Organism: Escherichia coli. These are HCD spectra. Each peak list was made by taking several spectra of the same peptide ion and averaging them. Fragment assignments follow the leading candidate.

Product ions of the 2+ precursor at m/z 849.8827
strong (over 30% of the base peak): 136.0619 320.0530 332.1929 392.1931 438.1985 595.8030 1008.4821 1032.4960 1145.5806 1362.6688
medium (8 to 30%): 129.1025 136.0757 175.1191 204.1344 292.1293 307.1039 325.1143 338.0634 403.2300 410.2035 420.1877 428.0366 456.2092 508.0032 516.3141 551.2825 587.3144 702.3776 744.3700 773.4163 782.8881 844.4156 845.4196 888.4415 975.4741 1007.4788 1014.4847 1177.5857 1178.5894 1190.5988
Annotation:
y_2 +GK 204.1344
y_4 +GA 332.1929
y_5 +A 403.2300
y_6 +L 516.3141
y_8 +GE 702.3776
y_9 +A 773.4163
y_10 +D 888.4415
y_11 +S 975.4741
y_12 +G 1032.4960
y_13 +L 1145.5806
y_1-H2O 129.1025
y_12-H2O 1014.4847
b_5-H3PO4 456.2092
Top hit: EGS[Phospho]SLLGSDAGELAGAGK [toss-up]; or EGSS[Phospho]LLGSDAGELAGAGK [toss-up]